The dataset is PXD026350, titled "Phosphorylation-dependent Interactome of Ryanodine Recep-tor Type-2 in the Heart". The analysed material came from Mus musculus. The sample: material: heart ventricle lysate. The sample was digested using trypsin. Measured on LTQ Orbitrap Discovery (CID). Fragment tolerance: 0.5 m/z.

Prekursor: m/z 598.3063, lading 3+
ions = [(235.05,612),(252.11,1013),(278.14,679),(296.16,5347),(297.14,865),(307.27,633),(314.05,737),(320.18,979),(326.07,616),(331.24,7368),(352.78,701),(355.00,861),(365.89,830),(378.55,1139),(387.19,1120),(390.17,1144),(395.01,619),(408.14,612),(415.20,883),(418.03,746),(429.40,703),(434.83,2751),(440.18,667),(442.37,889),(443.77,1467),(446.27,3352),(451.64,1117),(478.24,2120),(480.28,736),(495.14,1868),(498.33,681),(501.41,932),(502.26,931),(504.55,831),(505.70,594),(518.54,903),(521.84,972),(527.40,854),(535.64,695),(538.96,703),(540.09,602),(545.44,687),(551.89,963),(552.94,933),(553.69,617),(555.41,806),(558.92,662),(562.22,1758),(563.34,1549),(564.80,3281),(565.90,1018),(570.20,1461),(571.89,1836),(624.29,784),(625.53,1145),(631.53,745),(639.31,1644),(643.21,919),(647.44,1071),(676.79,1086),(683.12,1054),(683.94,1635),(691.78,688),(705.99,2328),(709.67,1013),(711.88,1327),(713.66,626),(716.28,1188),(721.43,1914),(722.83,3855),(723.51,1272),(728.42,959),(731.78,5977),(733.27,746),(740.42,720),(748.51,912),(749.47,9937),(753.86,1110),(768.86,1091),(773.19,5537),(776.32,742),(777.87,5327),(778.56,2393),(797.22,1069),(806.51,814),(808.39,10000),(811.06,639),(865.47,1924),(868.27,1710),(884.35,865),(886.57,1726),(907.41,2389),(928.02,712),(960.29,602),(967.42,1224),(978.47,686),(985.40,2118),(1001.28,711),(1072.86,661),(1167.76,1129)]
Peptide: TH[Carbamidomethyl]SDQFLVSFKDVGR, 0.45; else [Carbamidomethyl]-THSDQFLVSFKDVGR, 0.30
The doubt is over which residue is modified.
Peak labels (top candidate):
* 808.39 = y7
* 749.47 = y13²⁺
* 331.24 = y3
* 731.78 = b12²⁺
* 773.19 = b6
* 296.16 = b2
* 722.83 = b12-H2O²⁺
* 446.27 = y4
* 564.80 = y14³⁺
* 434.83 = b7-H2O²⁺
* 907.41 = y8
* 705.99 = y12²⁺
* 985.40 = b8
* 721.43 = y6
* 886.57 = b7
* 443.77 = b7²⁺
* 390.17 = y10³⁺
* 1167.76 = y10
* 387.19 = b6²⁺
* 480.28 = b4-H2O
* 498.33 = b4
* 278.14 = b2-H2O